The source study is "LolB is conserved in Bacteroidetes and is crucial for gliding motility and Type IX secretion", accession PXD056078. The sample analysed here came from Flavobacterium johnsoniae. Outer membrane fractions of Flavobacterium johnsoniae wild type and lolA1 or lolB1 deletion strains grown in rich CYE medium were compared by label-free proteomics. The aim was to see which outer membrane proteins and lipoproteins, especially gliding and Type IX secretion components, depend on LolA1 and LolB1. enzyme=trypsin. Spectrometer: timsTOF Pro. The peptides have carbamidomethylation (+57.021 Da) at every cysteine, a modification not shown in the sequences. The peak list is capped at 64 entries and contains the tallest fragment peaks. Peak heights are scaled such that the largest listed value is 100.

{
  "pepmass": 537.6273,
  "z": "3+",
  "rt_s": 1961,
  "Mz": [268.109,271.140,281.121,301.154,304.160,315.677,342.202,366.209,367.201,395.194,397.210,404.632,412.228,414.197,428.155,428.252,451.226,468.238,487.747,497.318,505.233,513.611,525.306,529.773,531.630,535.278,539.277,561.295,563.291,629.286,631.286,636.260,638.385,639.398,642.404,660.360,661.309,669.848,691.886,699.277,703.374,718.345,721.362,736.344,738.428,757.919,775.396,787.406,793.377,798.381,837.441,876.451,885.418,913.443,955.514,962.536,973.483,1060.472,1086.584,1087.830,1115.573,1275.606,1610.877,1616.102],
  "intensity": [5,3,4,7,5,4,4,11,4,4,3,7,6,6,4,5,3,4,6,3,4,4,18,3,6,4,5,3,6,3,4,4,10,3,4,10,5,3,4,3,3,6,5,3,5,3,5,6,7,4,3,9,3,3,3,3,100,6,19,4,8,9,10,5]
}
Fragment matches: y2 at 304.160, y4 at 561.295, y5 at 660.360, y6 at 775.396, y7 at 876.451, y8 at 973.483, y9 at 1086.584, b5 at 525.306, b6 at 638.385, y9-NH3^2+ at 535.278, y12-NH3^2+ at 691.886, b3-H2O at 281.121, b4-NH3 at 395.194, a3 at 271.140, prec-H2O^3+ at 531.630, prec at 1610.877, int(NSLL) at 428.252
Candidates:
* PNSLLIPTDVEKER | high
Chemical formula: C70H119N19O24
Monoisotopic mass: 1609.8675 Da
Intensity explained: 50%
Bonds covered: 7 of 13
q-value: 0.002
Protein match: TonB-dependent receptor, plug (Fjoh_1438, A5FJZ8)
Taxon: Flavobacterium johnsoniae